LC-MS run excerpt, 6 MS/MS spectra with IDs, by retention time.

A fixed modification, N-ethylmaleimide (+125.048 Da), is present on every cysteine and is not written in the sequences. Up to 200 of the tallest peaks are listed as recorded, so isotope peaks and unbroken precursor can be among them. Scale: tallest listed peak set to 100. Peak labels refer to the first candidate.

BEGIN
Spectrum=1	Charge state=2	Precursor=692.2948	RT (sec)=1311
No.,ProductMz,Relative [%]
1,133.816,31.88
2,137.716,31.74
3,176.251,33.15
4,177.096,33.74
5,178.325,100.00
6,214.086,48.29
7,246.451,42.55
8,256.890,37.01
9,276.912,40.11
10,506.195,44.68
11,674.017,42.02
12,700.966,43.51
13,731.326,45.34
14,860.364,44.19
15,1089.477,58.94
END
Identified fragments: 731.326: y7; 860.364: y8; 1089.477: y10; 506.195: int M(ox)TQE
Candidate sequences:
1) FM(ox)TQESGADEPR, probability 90%
Matched intensity: 29%
Precursor neutral mass: 1382.575 Da

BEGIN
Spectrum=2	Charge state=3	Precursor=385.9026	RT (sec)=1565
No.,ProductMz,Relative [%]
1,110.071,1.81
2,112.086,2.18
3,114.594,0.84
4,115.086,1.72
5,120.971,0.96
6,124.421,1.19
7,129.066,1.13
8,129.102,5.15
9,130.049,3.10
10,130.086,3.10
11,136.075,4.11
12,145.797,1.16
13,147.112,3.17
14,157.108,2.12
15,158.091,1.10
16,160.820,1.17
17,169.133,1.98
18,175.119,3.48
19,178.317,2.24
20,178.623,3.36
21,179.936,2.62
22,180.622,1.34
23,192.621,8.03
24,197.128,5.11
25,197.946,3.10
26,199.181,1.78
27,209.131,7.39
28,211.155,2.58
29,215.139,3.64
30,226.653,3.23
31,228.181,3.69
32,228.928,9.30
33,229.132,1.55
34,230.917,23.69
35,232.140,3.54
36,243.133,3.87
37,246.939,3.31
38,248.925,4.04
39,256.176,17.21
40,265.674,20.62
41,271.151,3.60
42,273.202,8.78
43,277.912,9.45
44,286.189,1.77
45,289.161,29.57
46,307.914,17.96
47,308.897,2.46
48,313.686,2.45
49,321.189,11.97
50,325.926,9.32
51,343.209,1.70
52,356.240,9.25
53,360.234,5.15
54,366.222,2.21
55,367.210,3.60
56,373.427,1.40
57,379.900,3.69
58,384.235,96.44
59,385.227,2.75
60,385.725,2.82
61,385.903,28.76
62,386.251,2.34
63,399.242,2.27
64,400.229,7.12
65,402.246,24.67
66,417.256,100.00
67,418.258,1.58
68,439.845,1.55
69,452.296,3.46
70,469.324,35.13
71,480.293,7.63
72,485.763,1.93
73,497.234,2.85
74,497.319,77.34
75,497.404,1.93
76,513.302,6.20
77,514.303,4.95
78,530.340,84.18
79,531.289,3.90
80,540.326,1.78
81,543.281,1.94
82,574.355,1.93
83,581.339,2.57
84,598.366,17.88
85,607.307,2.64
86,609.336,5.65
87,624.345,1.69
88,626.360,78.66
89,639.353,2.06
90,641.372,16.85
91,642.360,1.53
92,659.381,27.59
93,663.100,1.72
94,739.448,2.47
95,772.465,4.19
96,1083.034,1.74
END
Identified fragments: 147.112: y1; 360.234: y3; 180.622: y3++; 417.256: y4; 209.131: y4++; 530.340: y5; 265.674: y5++; 659.381: y6; 772.465: y7; 256.176: b2; 384.235: b3; 192.621: b3++; 497.319: b4; 626.360: b5; 313.686: b5++; 739.448: b6; 129.102: y1-H2O; 130.086: y1-NH3; 286.189: y2-NH3; 343.209: y3-NH3; 400.229: y4-NH3; 641.372: y6-H2O; 642.360: y6-NH3; 321.189: y6-H2O++; 366.222: b3-H2O; 367.210: b3-NH3; 480.293: b4-NH3; 609.336: b5-NH3; 228.181: a2; 356.240: a3; 469.324: a4; 598.366: a5; 379.900: parent-H2O+++; 385.903: parent+++; 215.139: int LE-CO; 243.133: int LE; 271.151: int GGR; 112.086: imm(R-NH3); 418.258: y4 isotope
Candidate sequences:
1) RVQLELGGRK, probability 99%
Matched intensity: 74%
Precursor neutral mass: 1154.686 Da

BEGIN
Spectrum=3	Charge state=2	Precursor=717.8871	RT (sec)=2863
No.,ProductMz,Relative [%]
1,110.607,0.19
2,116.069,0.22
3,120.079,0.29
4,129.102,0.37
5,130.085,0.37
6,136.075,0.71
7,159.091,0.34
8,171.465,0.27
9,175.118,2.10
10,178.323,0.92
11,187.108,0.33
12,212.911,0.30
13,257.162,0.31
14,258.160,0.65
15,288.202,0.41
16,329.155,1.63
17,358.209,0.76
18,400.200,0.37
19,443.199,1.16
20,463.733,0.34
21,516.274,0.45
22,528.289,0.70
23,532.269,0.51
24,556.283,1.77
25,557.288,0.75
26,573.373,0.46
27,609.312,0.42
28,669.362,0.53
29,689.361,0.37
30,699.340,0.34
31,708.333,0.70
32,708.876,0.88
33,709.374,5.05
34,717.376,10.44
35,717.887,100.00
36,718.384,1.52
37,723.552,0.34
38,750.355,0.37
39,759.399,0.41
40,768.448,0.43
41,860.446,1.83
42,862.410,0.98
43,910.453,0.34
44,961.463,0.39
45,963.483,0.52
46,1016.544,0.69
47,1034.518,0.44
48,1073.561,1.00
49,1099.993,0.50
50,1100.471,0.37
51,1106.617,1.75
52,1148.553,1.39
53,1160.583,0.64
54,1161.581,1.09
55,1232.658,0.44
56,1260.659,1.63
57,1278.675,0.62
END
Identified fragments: 175.118: y1; 573.373: y5; 1106.617: y9; 1278.675: y11; 329.155: b3; 862.410: b7; 961.463: b8; 1161.581: b10; 1260.659: b11; 257.162: y2-NH3; 1232.658: a11; 708.876: parent-H2O++; 709.374: parent-NH3++; 717.887: parent++; 187.108: int VS; 136.075: imm(Y); 718.384: parent++ isotope
Candidate sequences:
1) RGDIQYEVSIVR, probability 99%
Matched intensity: 78%
Precursor neutral mass: 1433.760 Da
Probably mixed in: TDGSGGVTNLDEIR (2+, m/z 717.35): 288.202: y2; 532.269: y4; 759.399: y6; 860.446: y7; 1073.561: y10; 1160.583: y11

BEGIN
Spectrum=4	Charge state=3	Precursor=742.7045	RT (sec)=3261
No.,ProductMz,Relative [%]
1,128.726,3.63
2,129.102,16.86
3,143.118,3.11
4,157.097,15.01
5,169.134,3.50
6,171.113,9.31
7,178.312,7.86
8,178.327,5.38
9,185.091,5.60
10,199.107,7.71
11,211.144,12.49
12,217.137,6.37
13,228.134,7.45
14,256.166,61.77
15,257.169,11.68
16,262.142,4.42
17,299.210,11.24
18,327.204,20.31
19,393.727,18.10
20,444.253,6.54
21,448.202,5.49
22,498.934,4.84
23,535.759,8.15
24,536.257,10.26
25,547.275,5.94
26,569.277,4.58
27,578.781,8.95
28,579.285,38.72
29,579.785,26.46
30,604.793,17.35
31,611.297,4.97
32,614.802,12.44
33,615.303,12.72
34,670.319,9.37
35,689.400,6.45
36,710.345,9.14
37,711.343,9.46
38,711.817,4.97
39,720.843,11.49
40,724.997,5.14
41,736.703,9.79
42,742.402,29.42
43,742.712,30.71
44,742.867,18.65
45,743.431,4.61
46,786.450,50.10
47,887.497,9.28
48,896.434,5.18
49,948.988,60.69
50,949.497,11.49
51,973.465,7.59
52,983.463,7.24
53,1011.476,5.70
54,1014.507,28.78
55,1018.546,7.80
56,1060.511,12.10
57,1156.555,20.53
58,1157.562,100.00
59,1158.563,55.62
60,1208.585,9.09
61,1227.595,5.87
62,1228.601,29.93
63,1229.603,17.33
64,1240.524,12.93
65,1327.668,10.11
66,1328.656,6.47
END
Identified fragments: 689.400: y6; 786.450: y7; 393.727: y7++; 887.497: y8; 444.253: y8++; 1018.546: y9; 948.988: y18++; 1014.507: y19++; 199.107: b2; 896.434: b8; 983.463: b9; 569.277: b11++; 1208.585: b12; 604.793: b12++; 670.319: b13++; 720.843: b14++; 711.817: b14-H2O++; 171.113: a2; 736.703: parent-H2O+++; 742.712: parent+++; 949.497: y18++ isotope
Candidate sequences:
1) TPMPSRPESPGAMTPSINSLR, probability 90%
Matched intensity: 32%
Precursor neutral mass: 2225.092 Da

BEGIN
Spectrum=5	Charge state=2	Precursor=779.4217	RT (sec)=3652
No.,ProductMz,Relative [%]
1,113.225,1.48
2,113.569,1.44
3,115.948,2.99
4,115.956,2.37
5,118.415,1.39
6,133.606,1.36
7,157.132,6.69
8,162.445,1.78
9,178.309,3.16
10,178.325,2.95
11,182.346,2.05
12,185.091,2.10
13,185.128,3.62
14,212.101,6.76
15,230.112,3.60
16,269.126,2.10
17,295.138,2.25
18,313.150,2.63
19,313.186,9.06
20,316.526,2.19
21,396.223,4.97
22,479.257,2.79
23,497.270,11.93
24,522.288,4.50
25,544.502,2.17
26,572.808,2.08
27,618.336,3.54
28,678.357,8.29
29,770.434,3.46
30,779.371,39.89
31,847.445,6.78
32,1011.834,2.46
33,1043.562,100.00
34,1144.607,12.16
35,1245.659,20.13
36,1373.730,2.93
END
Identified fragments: 618.336: y5; 847.445: y7; 1043.562: y9; 522.288: y9++; 1144.607: y10; 572.808: y10++; 1245.659: y11; 1373.730: y12; 185.128: b2; 313.186: b3; 678.357: y12-H2O++; 396.223: b4-H2O; 497.270: b5-H2O; 157.132: a2; 212.101: int QT-H2O; 230.112: int QT
Candidate sequences:
1) AIQTTPVTQWGLSR, probability 90%
Matched intensity: 71%
Taxon: Yarrowia lipolytica
Precursor neutral mass: 1556.829 Da

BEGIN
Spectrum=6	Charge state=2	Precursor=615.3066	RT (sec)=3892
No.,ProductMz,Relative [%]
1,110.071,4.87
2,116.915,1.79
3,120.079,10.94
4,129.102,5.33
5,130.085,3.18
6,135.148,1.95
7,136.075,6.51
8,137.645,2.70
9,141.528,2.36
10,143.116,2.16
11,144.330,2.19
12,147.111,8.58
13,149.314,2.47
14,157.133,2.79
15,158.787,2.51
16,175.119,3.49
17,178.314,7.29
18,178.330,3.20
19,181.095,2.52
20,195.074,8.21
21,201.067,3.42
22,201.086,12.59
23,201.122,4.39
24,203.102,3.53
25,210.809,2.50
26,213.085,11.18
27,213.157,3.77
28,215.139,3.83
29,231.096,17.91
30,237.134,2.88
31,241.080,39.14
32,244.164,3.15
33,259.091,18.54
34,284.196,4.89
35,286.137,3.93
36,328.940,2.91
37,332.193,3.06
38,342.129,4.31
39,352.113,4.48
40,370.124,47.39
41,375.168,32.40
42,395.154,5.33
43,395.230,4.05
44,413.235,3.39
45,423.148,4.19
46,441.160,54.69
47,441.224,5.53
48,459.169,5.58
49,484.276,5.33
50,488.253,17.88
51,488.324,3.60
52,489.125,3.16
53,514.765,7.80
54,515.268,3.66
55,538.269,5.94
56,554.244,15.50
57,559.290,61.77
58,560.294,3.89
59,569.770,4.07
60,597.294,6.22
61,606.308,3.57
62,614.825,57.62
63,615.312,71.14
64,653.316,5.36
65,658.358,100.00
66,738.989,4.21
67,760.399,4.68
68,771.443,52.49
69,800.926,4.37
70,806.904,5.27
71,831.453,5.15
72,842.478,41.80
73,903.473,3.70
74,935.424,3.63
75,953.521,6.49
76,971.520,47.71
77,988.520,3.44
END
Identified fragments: 147.111: y1; 375.168: y2; 488.253: y3; 559.290: y4; 658.358: y5; 771.443: y6; 842.478: y7; 971.520: y8; 259.091: b2; 459.169: b4; 129.102: y1-H2O; 130.085: y1-NH3; 241.080: b2-H2O; 370.124: b3-H2O; 441.160: b4-H2O; 554.244: b5-H2O; 653.316: b6-H2O; 231.096: a2; 201.086: int EA; 284.196: int AIV; 413.235: int EAIV; 560.294: y4 isotope
Candidate sequences:
1) EEEAIVALCK, probability 99%
Matched intensity: 63%
Precursor neutral mass: 1228.599 Da

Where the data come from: Species listed for the study: Yarrowia lipolytica and Rhodotorula toruloides. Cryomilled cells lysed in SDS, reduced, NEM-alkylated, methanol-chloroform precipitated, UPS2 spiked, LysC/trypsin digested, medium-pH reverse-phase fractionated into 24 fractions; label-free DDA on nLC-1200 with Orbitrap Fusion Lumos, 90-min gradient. Sample details: strain: IFO0880; material: cells; method: label-free data-dependent acquisition, Orbitrap Fusion Lumos. The proteins underwent trypsin digestion. The fragments were produced by HCD.